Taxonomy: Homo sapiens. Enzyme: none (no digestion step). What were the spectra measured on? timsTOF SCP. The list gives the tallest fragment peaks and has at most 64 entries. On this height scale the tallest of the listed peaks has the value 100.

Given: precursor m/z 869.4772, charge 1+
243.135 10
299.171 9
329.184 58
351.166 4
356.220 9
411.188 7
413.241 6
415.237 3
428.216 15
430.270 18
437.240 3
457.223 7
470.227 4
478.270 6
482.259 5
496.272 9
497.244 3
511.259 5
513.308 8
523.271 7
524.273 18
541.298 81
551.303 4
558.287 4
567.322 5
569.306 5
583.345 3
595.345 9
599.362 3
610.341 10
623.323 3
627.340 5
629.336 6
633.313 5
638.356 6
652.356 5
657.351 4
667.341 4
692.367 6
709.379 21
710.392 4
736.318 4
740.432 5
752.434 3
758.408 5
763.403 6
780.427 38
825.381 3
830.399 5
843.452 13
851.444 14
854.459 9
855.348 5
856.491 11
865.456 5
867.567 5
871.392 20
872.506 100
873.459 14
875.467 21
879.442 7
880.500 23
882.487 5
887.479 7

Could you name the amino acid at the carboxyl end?
A = alanine.

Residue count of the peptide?
9 residues long.

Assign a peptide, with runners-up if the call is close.
LELGQPAAA
ID confidence: secure, 99%

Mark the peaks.
y4 329.184, y7 627.340, b2 243.135, b3 356.220, b4 413.241, b5 541.298, b6 638.356, b7 709.379, b8 780.427, y6-NH3 497.244, b5-NH3 524.273, b7-NH3 692.367, b8-NH3 763.403, a5 513.308, a8 752.434, internal-LGQ 299.171, internal-ELGQ 428.216, b7 iso1 710.392

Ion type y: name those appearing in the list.
y4 and y7.